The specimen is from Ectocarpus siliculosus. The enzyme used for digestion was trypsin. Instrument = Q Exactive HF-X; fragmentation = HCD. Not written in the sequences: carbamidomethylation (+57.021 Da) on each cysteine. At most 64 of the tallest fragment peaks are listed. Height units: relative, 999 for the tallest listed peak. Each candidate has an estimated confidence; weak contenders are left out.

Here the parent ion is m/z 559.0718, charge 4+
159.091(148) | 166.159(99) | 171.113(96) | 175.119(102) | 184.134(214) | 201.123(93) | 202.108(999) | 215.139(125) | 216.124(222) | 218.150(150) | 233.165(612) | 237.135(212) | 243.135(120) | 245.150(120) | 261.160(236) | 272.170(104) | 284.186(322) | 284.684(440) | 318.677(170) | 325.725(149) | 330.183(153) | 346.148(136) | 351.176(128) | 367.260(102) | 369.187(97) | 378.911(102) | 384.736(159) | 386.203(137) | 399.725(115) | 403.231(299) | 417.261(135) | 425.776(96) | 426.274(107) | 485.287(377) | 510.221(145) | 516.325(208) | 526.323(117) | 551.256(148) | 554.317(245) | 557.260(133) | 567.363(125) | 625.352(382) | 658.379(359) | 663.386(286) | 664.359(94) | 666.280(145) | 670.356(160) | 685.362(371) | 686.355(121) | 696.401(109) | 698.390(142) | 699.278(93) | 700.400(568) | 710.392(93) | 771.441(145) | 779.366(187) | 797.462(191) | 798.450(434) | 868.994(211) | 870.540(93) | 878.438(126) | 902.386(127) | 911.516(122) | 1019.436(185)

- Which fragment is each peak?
  a2	233.165
b2	261.160
internal-VHN	351.176
y6^2	399.725
y3	417.261
y4	554.317
y15^3	625.352
y16^3	658.379
y5	685.362
b17^3	696.401
y11^2	698.390
b6	710.392
y6	798.450
y14^2	868.994
y7	911.516

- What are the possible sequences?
    FLVHNVKELELLLMHNRK (prob. 99%)

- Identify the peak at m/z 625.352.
  Peak at m/z 625.352, assigned y15^3: the last 15 residues (HNVKELELLLMHNRK), charge 3+.

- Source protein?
  Ribosomal protein L32 (Esi_0082_0012, D8LTG6), residues 78 to 95.

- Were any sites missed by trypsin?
  The peptide has 2, after K7 and R17.